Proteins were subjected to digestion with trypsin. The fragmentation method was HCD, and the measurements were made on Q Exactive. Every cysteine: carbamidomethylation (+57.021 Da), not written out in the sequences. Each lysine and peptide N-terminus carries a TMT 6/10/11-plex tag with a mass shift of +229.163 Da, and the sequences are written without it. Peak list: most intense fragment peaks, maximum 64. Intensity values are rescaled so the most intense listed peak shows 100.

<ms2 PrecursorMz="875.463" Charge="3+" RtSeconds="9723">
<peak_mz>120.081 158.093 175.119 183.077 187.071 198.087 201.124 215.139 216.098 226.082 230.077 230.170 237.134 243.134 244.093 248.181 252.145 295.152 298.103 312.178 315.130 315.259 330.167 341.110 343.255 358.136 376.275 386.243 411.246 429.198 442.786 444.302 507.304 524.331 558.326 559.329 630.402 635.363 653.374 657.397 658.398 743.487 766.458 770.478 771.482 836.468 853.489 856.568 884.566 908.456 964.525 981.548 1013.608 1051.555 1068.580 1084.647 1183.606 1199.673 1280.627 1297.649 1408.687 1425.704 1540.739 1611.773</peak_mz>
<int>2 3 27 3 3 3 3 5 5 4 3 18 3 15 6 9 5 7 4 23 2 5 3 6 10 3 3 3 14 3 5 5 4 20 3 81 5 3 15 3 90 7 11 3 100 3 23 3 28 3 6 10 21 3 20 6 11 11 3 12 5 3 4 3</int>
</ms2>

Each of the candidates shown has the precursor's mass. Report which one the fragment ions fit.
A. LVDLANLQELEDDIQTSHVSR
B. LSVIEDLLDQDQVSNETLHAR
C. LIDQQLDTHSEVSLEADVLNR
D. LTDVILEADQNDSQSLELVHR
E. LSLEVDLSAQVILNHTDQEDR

Choose D, LTDVILEADQNDSQSLELVHR.

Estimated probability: 99%
Fragment ions:
ion	m/z
b5	771.48
b4	658.40
b3	559.33
b6	884.57
y1	175.12
y2	312.18
y7	853.49
b7	1013.61
y4	524.33
y9	1068.58
intact tag	230.17
LE internal	243.13
y5	653.37
y3	411.25
y11	1297.65
b9	1199.67
y10	1183.61
y6	766.46
b1	343.26
y8	981.55
y2-NH3	295.15
a5	743.49
DQ internal	244.09
b8	1084.65
y8-NH3	964.53
y12-NH3	1408.69
a1	315.26
SQ internal	216.10
a4	630.40
LE-CO internal	215.14
b2	444.30
y13	1540.74
y4-NH3	507.30
AD internal	187.07
ND internal	230.08
y11-NH3	1280.63
LEAD internal	429.20
y12	1425.70
a6	856.57
SQ-H2O internal	198.09
y9-NH3	1051.56
VH internal	237.13
y7-NH3	836.47
SLE internal	330.17
SL internal	201.12
y14	1611.77
DQN internal	358.14
y1-NH3	158.09
y5-H2O	635.36
ADQ internal	315.13